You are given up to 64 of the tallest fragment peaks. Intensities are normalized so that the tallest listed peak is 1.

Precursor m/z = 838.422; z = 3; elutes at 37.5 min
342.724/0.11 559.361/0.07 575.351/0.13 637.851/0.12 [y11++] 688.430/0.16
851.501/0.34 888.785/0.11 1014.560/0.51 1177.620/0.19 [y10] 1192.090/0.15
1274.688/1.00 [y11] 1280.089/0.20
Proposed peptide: MHQEAETIWIPELARLMSETK, 0.60
Neutral mass: 2512.244 Da

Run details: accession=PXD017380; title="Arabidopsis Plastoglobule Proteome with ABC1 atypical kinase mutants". The sample was sourced from Arabidopsis thaliana. Sample conditions: strain: Col-0; time: 2.5 weeks growth; medium: soil, 16 hour photoperiod. Protein cleavage by trypsin. Acquired on Q Exactive.